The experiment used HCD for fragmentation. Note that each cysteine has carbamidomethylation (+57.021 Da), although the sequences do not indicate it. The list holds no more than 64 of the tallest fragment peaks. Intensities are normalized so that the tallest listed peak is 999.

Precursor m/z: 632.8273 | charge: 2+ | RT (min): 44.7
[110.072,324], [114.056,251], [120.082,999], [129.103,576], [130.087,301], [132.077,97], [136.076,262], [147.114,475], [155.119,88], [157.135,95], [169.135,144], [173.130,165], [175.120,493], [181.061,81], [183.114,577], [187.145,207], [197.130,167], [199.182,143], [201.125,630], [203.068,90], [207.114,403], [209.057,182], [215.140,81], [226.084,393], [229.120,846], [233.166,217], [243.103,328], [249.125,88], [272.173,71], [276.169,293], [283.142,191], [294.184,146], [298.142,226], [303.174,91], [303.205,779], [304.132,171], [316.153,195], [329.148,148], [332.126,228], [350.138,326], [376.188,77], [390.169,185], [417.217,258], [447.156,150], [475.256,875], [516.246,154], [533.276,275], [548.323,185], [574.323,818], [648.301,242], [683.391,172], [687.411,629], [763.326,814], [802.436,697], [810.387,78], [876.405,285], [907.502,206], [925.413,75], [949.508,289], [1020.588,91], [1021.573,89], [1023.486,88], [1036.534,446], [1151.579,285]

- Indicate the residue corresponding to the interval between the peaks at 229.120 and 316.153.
  Difference 87.033, in line with serine (S) (residue mass 87.032).

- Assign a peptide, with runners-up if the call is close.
  IDSFDIVGDGVK - very strong, 99%

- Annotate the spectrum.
  120.082 F immonium | 129.103 y1-H2O | 130.087 y1-NH3 | 147.114 y1 | 201.125 a2 | 203.068 internal DS | 229.120 b2 | 298.142 b3-H2O | 303.205 y3 | 316.153 b3 | 329.148 internal VGDG | 332.126 internal DSF-H2O | 350.138 internal DSF | 376.188 internal FDI | 475.256 y5 | 574.323 y6 | 687.411 y7 | 802.436 y8 | 949.508 y9 | 1036.534 y10 | 1151.579 y11

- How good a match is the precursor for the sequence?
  +4.2 ppm, based on a calculated m/z of 632.8246.

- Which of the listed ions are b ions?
  b2 and b3.

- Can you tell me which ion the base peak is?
  It is F immonium at m/z 120.082: the immonium ion of phenylalanine.

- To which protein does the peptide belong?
  BBSome complex member BBS7 (BBS7, Q8IWZ6), residues 244 to 255.